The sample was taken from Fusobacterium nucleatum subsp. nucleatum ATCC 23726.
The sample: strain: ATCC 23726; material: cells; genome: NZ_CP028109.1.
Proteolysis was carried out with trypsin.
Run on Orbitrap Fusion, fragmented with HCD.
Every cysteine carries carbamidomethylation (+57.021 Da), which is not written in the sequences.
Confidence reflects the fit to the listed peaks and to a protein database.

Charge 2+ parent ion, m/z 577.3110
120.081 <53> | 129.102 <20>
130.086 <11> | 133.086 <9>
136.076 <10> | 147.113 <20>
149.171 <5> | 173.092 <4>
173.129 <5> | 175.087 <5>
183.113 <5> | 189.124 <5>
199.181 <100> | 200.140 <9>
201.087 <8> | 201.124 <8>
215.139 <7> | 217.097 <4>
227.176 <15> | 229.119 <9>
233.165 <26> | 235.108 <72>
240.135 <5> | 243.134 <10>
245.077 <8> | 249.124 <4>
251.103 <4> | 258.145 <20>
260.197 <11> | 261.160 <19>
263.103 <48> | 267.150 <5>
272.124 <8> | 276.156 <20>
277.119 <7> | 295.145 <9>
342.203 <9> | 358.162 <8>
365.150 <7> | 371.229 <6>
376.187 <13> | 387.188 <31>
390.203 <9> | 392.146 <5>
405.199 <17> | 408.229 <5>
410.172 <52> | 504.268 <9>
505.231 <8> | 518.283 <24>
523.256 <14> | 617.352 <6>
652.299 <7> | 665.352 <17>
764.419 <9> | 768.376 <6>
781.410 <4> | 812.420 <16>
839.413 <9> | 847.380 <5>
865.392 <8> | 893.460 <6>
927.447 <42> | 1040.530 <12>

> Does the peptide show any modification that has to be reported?
No modification to report.

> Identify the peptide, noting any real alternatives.
IIDFFLEEK (near certain, 99%)

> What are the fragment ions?
y1 147.11
y2 276.16
y3 405.20
y4 518.28
y5 665.35
y6 812.42
y7 927.45
y8 1040.53
b2 227.18
b3 342.20
y1-H2O 129.10
y1-NH3 130.09
y2-H2O 258.15
y3-H2O 387.19
a2 199.18
internal-ID-CO 201.12
internal-LE-CO 215.14
internal-ID 229.12
internal-FL-CO 233.17
internal-LE 243.13
internal-FL 261.16
internal-FF-CO 267.15
internal-FF 295.15
internal-IDF 376.19
internal-FLE 390.20
internal-FFL 408.23
internal-DFF 410.17
internal-IDFF 523.26
F immonium 120.08
Likely also present: DFEFIDEIK, charge 2, m/z 578.28; its peaks: y2 260.20, b2 263.10, b3 392.15, y4 504.27, y5 617.35, b5 652.30, y6 764.42, y7 893.46